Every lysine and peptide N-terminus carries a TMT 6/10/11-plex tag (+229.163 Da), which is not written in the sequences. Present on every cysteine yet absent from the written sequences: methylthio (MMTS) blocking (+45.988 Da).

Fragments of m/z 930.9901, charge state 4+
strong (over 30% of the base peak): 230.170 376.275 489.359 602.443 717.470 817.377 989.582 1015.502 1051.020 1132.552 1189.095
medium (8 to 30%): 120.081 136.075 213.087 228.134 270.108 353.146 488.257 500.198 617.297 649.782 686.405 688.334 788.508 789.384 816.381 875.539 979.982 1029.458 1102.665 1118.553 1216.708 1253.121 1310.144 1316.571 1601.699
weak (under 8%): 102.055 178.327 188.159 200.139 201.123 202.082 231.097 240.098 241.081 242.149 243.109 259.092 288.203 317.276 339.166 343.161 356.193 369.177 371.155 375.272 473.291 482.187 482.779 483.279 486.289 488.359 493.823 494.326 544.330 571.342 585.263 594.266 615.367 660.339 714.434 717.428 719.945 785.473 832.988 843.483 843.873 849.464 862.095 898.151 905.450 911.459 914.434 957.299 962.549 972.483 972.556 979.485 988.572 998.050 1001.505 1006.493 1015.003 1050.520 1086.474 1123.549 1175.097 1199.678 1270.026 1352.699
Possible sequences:
1. EEQ[Deamidated]AEPDGTEVADKAAYLQNLNSADLLK [99%]
Formula: C153[13C]12H265N36[15N]3O57
Theoretical neutral mass: 3719.9350 Da
Bond coverage: 23 of 27
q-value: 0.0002
Protein's organism: Mus musculus
Matched peaks: 102.06: imm E | 136.08: imm Y | 200.14: internal NL-CO | 202.08: internal NS | 213.09: internal PD | 228.13: internal NL | 230.17: tag ion | 231.10: internal TE | 241.08: internal EQ[Deamidated]-H2O | 242.15: internal LQ | 243.11: internal QN | 259.09: internal EQ[Deamidated] | 270.11: internal PDG | 356.19: internal LQN | 371.16: internal PDGT | 376.28: y1 | 473.29: internal DK | 486.29: y7-H2O++ | 488.26: b2 | 489.36: y2 | 500.20: internal PDGTE | 544.33: internal ADK | 602.44: y3 | 615.37: internal ADKA | 617.30: b3 | 660.34: a4 | 688.33: b4 | 717.47: y4 | 788.51: y5 | 789.38: a5 | 817.38: b5 | 875.54: y6 | 914.43: b6 | 972.56: y7-NH3 | 979.98: b14++ | 989.58: y7 | 1006.49: b15-H2O++ | 1015.50: b15++ | 1029.46: b7 | 1051.02: b16++ | 1086.47: b8 | 1102.67: y8 | 1123.55: b17-H2O++ | 1132.55: b17++ | 1189.10: b18++ | 1199.68: y9-NH3 | 1216.71: y9 | 1253.12: b19++ | 1310.14: b20++ | 1316.57: b10 | 1601.70: b13

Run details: Taxonomy: Mus musculus. Sample details: strain: C57BL/6J; material: quadriceps muscle; extract: TiO2 phosphopeptide enrichment (acetyl-lysine flow-through); sex: female; mixed groups: young, aged, aged + Corylin, pooled reference. Digested with trypsin. The data come from Orbitrap Fusion Lumos.